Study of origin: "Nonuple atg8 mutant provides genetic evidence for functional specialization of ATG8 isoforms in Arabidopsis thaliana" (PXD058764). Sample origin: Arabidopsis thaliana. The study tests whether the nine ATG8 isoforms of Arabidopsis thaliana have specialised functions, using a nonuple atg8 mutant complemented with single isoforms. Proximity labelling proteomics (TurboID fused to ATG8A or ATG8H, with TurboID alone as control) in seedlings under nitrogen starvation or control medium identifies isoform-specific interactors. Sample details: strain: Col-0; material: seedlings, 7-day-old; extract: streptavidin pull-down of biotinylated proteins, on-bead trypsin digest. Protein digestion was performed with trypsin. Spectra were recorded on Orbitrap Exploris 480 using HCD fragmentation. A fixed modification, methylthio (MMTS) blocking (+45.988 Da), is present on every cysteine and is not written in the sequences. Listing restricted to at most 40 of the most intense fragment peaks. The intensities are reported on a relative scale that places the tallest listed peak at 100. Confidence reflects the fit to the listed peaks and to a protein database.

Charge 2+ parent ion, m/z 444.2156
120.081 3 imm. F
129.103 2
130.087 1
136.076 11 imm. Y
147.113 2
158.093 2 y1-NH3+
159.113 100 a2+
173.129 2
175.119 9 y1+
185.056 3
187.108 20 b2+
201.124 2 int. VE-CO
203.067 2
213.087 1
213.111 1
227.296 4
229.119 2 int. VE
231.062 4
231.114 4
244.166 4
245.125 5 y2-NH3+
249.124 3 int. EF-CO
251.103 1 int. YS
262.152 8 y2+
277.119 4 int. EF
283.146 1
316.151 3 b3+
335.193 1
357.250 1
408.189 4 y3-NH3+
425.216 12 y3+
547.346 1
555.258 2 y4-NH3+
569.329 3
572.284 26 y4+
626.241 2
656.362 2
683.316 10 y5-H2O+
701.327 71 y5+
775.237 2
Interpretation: SVEFYSR - 0.99
Modifications: none; Monoisotopic mass: 886.4185 Da; Share of listed intensity explained: 87%; Bonds covered: 5 of 6; Stretches of unproven order: S1-V2